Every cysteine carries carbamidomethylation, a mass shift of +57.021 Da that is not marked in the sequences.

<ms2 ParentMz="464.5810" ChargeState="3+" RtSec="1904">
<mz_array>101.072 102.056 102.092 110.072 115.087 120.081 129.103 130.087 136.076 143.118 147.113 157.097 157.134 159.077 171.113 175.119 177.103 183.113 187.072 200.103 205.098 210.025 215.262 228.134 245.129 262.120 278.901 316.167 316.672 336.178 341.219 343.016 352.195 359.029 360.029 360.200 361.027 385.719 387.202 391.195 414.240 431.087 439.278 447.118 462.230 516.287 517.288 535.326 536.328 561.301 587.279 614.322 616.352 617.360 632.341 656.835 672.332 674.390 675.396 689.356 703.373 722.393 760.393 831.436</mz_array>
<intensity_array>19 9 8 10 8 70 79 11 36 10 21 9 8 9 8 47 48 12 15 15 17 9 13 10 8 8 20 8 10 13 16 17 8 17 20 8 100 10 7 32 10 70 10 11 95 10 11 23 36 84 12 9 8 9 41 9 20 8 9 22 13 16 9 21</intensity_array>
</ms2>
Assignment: KSTPFAAQVASER (99%)
Theoretical neutral mass: 1390.7205 Da | Precursor error: +0.5 ppm | Matched intensity: 40% | Cleavages seen: 8 of 12 | Precursor neutral mass: 1390.721 Da
Assigned peaks: 101.072: Q immonium | 102.056: E immonium | 120.081: F immonium | 175.119: y1 | 316.167: int(PFA) | 316.672: b6++ | 336.178: y6-H2O++ | 352.195: b7++ | 387.202: int(PFAA) | 391.195: y3 | 414.240: b4 | 462.230: y4 | 561.301: b5 | 614.322: b6-H2O | 632.341: b6 | 672.332: y6-NH3 | 689.356: y6 | 703.373: b7 | 760.393: y7 | 831.436: b8

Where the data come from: Digestion enzyme: trypsin. Spectra were recorded on Q Exactive HF-X using HCD fragmentation.